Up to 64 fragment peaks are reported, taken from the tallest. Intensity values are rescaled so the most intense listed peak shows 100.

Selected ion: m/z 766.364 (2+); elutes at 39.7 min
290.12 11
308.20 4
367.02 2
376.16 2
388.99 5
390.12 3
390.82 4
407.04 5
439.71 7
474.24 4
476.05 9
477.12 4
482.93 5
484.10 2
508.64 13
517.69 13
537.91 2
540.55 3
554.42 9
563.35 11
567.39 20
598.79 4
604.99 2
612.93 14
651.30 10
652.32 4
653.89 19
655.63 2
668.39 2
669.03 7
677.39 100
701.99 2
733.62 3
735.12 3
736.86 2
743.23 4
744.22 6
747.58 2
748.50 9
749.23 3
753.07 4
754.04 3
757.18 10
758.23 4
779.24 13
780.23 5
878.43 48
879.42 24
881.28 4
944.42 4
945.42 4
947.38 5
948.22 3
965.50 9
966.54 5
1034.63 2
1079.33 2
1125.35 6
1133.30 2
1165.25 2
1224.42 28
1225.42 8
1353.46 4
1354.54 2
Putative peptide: [+229.1629]-HGNIQVSC[+57.0215]VEC[+57.0215]
Probability correct: 0.99
Intensity explained: 68% | Bond coverage: 8 of 10 | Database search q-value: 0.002 | Observed mass: 1530.713 Da | Peptide ends: one end was not made by the enzyme
Peak labels: 290.12 y2-H2O, 367.02 b1, 388.99 y3-H2O, 407.04 y3, 563.35 b8(2+), 612.93 b9(2+), 651.30 b4, 652.32 b4 iso1, 653.89 y5, 677.39 b10(2+), 735.12 y6-H2O, 753.07 y6, 757.18 prec-H2O(2+), 779.24 b5, 780.23 b5 iso1, 878.43 b6, 879.42 b6 iso1, 881.28 y7, 947.38 b7-H2O, 948.22 b7-H2O iso1, 965.50 b7, 966.54 b7 iso1, 1125.35 b8, 1165.25 y10, 1224.42 b9, 1225.42 b9 iso1, 1353.46 b10, 1354.54 b10 iso1

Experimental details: The study covers Homo sapiens and Mus musculus. Sample details: material: hippocampus; tmt channels: Ubqln2 knockout and wild type littermates mixed; method: TMT10-plex SPS-MS3, Orbitrap Fusion; fraction: 9. Proteins were digested with trypsin. The experiment used CID for fragmentation. Expect fragment mass errors of up to 0.5 m/z.